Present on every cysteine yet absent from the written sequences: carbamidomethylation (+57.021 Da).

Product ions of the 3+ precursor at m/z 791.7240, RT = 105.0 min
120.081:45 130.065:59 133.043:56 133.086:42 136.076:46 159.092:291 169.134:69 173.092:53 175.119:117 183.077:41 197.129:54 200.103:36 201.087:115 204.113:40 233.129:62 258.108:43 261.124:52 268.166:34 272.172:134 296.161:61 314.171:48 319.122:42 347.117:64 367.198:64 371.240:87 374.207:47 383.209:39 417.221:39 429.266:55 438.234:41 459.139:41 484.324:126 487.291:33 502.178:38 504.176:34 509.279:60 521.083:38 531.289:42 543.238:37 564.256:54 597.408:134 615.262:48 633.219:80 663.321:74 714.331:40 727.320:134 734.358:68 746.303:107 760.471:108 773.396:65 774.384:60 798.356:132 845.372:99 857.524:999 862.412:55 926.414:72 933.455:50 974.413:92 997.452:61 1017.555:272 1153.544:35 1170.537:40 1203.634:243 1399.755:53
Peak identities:
m/z 175.119: y1 +R
m/z 272.172: y2 +P
m/z 371.240: y3 +V
m/z 484.324: y4 +L
m/z 597.408: y5 +L
m/z 760.471: y6 +Y
m/z 857.524: y7 +P
m/z 429.266: y7++
m/z 1017.555: y8 +C
m/z 509.279: y8++
m/z 1203.634: y9 +W
m/z 1399.755: y11 +PV
m/z 504.176: b4
m/z 633.219: b5 +E
m/z 746.303: b6 +L
m/z 845.372: b7 +V
m/z 974.413: b8 +E
m/z 1170.537: b10 +PV
m/z 169.134: internal-PV-CO
m/z 197.129: internal-PV
m/z 233.129: internal-PY-CO
m/z 258.108: internal-EQ
m/z 261.124: internal-PY
m/z 319.122: internal-WC-CO
m/z 347.117: internal-WC
m/z 374.207: internal-PYL
m/z 383.209: internal-PVW
m/z 487.291: internal-PYLL
m/z 502.178: internal-DEQE
m/z 543.238: internal-PVWC
m/z 133.043: C(cam) immonium
m/z 136.076: Y immonium
m/z 159.092: W immonium
Sequences that fit: {"MDEQELVEPVWCPYLLVPR": "99%"}
Formula: C108H165N25O31S2
Mass error: -1.8 ppm
Bonds covered: 14 of 18
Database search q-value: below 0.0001
Observed mass: 2372.150 Da

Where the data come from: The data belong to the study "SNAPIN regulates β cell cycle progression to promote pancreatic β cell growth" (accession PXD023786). Organism of origin: Mus musculus. The proteins underwent trypsin digestion. These are HCD spectra acquired on Orbitrap Fusion Lumos.